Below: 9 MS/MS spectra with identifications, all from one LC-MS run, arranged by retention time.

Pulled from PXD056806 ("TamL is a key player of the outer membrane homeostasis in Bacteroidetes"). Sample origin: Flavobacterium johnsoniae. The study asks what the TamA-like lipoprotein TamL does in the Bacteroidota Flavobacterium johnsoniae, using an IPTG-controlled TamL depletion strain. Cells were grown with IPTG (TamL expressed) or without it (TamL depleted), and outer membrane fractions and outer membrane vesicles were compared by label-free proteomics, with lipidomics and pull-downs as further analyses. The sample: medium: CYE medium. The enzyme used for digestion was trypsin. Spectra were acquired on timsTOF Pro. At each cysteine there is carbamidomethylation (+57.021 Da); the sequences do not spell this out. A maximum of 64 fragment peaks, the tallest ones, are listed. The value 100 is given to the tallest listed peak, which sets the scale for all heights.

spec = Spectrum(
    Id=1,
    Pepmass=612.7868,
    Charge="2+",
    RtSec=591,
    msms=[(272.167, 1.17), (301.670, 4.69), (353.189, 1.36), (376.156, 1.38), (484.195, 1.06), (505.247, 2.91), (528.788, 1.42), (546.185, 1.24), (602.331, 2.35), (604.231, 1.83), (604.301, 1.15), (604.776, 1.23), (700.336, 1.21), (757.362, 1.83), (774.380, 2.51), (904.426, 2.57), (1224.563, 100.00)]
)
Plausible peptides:
- SESFGDSSRPR | fairly high
Monoisotopic mass: 1223.5531 Da
Backbone bonds with an ion: 3 of 10
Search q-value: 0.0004
Interpreted peaks: 272.167 y2, 602.331 y5, 301.670 y5^2, 774.380 y7, 700.336 y6-NH3, 757.362 y7-NH3, 904.426 y8-NH3, 1224.563 p

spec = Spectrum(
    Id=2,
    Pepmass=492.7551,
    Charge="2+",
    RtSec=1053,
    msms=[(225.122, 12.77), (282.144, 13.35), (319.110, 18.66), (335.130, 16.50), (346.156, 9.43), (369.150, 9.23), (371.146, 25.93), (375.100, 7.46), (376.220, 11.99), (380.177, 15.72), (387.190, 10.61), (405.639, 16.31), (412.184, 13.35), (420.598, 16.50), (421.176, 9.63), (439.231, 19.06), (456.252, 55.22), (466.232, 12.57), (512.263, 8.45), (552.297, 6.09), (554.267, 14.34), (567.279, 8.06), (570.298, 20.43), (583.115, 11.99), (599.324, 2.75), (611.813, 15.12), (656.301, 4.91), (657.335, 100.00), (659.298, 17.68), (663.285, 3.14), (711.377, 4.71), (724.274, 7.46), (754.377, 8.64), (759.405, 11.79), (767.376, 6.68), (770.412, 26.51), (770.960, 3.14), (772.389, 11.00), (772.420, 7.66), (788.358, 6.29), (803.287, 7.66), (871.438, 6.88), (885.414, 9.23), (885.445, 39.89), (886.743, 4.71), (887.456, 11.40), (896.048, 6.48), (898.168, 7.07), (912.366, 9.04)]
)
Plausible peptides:
- VDISNPPSR | fairly high
Monoisotopic mass: 983.5036 Da
Backbone bonds with an ion: 5 of 8
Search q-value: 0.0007
Interpreted peaks: 456.252 y4, 570.298 y5, 657.335 y6, 770.412 y7, 885.445 y8, 439.231 y4-NH3, 552.297 y5-H2O, 282.144 int PPS

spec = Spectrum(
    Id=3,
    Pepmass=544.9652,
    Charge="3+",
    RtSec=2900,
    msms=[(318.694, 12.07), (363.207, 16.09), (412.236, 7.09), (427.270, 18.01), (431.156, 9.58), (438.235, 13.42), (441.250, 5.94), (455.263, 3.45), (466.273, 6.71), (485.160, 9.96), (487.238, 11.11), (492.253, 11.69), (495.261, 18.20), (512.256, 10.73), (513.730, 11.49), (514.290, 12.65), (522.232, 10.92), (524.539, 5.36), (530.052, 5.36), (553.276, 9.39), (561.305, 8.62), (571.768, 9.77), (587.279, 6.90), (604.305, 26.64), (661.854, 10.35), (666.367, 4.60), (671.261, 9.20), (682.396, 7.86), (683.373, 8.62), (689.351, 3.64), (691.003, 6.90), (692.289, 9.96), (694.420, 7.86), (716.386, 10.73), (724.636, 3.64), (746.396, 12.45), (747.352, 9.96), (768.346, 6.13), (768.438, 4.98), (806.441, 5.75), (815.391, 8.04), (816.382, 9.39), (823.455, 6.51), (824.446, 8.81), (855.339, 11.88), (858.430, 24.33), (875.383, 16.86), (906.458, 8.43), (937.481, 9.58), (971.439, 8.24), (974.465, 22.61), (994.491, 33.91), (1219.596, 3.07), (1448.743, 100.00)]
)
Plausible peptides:
- ALAGLNVGDEGAVYRK | fairly high
Monoisotopic mass: 1631.8631 Da
Backbone bonds with an ion: 6 of 15
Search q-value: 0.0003
Interpreted peaks: 466.273 y3, 318.694 y5^2, 994.491 y9, 604.305 y11^2, 689.351 y13^2, 1448.743 y14

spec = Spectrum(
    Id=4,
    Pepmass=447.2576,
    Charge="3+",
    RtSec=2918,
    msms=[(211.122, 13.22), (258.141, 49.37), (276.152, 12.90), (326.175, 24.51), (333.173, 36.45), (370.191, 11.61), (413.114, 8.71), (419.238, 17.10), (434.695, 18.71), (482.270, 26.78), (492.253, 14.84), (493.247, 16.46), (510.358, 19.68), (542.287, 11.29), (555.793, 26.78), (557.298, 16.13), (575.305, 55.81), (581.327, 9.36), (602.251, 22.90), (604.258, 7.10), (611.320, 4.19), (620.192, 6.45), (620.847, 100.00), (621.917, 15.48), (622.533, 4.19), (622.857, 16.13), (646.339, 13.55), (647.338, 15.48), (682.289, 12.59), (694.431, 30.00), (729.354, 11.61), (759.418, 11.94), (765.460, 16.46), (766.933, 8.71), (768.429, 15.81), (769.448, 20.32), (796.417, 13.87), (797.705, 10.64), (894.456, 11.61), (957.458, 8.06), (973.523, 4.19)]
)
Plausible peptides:
- VLRPDIAELGEK | high
Monoisotopic mass: 1338.7507 Da
Backbone bonds with an ion: 6 of 11
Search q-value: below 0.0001
Interpreted peaks: 276.152 y2, 333.173 y3, 575.305 y5, 646.339 y6, 759.418 y7, 620.847 y11^2, 694.431 b6, 765.460 b7, 258.141 y2-H2O, 557.298 y5-H2O, 555.793 y10-NH3^2, 482.270 int LRPD

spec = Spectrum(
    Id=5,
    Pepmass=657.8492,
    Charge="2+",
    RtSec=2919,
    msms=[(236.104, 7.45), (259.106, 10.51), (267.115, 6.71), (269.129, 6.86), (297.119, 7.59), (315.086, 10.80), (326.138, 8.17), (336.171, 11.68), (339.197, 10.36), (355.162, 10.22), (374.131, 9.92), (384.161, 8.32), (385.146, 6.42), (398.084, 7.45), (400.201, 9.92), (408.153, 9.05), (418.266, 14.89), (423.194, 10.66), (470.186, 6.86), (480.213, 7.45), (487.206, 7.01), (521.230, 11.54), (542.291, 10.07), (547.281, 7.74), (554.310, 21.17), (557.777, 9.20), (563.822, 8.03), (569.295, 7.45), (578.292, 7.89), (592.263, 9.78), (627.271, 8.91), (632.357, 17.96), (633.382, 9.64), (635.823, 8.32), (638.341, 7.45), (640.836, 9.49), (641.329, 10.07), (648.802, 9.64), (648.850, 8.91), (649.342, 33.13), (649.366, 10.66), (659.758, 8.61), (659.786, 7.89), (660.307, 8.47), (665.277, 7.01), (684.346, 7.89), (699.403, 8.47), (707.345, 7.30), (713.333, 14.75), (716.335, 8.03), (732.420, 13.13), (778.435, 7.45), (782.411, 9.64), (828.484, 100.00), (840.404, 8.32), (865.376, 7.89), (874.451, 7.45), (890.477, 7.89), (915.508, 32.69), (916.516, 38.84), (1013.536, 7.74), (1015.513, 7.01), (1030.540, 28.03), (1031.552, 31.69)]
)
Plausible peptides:
- GNLDSPVVDGTLK | high
Monoisotopic mass: 1313.6827 Da
Backbone bonds with an ion: 6 of 12
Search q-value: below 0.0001
Interpreted peaks: 418.266 y4, 632.357 y6, 828.484 y8, 915.508 y9, 1030.540 y10, 487.206 b5, 782.411 b8, 470.186 b5-NH3, 648.850 p-H2O^2, 649.342 p-NH3^2, 569.295 int PVVDGT, 1031.552 y10 M+1

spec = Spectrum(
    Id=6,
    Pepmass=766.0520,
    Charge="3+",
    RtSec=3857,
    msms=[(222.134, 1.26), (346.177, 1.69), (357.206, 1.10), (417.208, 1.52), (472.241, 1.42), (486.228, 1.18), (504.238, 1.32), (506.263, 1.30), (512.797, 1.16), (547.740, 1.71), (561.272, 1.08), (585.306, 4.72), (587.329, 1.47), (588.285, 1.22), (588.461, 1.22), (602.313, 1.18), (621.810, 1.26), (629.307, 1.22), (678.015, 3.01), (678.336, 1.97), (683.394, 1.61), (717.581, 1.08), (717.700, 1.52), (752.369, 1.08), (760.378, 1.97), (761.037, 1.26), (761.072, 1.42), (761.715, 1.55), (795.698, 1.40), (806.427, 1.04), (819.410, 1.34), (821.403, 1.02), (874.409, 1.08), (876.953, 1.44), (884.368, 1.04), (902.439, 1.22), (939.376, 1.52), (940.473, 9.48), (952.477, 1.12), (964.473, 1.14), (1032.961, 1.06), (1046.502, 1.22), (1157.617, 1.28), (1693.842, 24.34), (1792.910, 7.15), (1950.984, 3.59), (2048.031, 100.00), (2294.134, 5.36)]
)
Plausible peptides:
- FTPASVGSFTGSITHETTGAVTK | fairly high
Monoisotopic mass: 2295.1383 Da
Backbone bonds with an ion: 8 of 22
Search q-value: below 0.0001
Interpreted peaks: 806.427 y8, 472.241 y9^2, 1157.617 y11, 1693.842 y17, 1792.910 y18, 940.473 y19^2, 1950.984 y20, 2048.031 y21, 346.177 b3, 585.306 b6-H2O, 902.439 b18-H2O^2, 760.378 p-NH3^3

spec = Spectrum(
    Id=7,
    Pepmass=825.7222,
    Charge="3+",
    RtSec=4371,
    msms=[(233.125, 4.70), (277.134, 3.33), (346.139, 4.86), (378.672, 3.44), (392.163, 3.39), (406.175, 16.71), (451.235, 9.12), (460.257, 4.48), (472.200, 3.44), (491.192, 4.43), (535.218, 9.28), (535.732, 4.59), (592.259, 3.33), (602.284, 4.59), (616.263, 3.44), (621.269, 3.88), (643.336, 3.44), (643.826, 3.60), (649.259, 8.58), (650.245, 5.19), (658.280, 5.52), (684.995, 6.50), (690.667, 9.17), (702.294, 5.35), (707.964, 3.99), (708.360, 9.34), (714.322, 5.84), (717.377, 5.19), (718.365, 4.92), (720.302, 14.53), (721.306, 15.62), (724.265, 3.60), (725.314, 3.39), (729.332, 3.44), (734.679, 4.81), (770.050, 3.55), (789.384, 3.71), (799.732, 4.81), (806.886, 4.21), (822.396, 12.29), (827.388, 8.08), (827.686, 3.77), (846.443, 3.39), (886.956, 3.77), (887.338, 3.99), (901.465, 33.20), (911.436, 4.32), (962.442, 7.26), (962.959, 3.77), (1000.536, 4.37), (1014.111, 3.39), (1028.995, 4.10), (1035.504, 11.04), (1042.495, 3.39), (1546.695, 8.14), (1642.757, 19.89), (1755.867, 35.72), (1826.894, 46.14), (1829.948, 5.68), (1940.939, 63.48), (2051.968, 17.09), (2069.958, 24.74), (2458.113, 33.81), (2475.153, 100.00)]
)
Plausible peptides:
- [Gln->pyro-Glu]-QFFENALNDEHFVPSPEKSEK | fairly high
Monoisotopic mass: 2474.1390 Da
Backbone bonds with an ion: 8 of 20
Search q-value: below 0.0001
Interpreted peaks: 717.377 y6, 901.465 y8, 451.235 y8^2, 1000.536 y9, 1642.757 y14, 1755.867 y15, 1826.894 y16, 1940.939 y17, 2069.958 y18, 1035.504 y18^2, 690.667 y18^3, 406.175 b3, 535.218 b4, 649.259 b5, 720.302 b6, 962.442 y17-NH3^2, 2051.968 y18-H2O, 702.294 b6-H2O, 621.269 a5, 2475.153 p

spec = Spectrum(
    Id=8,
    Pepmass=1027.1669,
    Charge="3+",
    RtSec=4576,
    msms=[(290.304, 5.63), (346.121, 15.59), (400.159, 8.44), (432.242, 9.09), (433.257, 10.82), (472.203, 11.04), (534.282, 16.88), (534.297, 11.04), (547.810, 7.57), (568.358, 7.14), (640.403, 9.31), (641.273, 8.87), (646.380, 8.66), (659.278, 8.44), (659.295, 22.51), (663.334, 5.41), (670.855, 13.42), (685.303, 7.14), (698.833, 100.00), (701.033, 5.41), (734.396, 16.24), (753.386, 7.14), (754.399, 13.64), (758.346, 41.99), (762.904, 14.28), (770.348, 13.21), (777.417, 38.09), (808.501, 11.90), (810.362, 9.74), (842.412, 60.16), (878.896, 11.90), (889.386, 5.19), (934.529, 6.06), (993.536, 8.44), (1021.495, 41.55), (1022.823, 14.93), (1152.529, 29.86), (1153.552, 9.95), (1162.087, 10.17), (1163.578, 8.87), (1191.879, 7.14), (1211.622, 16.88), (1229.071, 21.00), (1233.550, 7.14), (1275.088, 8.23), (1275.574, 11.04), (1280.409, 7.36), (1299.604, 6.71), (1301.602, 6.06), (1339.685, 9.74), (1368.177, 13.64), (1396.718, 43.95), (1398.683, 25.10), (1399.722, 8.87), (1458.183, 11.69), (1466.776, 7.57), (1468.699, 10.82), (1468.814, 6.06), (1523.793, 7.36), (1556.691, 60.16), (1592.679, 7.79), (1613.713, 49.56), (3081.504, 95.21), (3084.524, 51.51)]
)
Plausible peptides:
- TEDALEVKPDIIAAGCPFCNTMLTDGIK | fairly high
Monoisotopic mass: 3078.4712 Da
Backbone bonds with an ion: 12 of 27
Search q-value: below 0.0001
Interpreted peaks: 432.242 y4, 646.380 y6, 777.417 y7, 1152.529 y10, 1299.604 y11, 698.833 y12^2, 1556.691 y13, 1613.713 y14, 346.121 b3, 659.295 b6, 758.346 b7, 1211.622 b11, 1466.776 b14, 1523.793 b15, 842.412 b16^2, 770.348 y13-NH3^2, 641.273 b6-H2O, 753.386 b15-H2O^2, 1458.183 b27-H2O^2, 1021.495 p-NH3^3

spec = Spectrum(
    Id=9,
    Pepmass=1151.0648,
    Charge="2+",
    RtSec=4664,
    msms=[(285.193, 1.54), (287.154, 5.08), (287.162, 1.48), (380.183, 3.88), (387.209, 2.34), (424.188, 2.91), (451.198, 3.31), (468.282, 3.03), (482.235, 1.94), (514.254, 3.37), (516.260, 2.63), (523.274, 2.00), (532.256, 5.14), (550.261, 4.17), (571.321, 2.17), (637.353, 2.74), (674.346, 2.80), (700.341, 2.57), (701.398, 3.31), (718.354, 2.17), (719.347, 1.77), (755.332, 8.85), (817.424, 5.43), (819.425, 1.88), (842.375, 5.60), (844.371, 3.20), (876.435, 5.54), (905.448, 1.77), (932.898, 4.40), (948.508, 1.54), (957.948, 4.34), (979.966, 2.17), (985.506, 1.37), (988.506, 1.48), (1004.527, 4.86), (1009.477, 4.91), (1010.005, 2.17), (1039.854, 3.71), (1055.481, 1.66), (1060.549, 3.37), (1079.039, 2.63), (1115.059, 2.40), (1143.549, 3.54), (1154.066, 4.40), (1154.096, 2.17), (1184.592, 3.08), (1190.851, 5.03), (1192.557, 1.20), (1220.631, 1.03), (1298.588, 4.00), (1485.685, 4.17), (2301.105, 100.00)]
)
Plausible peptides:
- WVTYPAVSVGWNVSNESFMK | fairly high
Monoisotopic mass: 2300.0936 Da
Backbone bonds with an ion: 9 of 19
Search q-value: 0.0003
Interpreted peaks: 755.332 y6, 842.375 y7, 1055.481 y9, 1298.588 y11, 876.435 y16^2, 957.948 y17^2, 387.209 b3, 550.261 b4, 718.354 b6, 817.424 b7, 1060.549 b10, 532.256 b4-H2O, 700.341 b6-H2O, 985.506 b9-H2O, 2301.105 p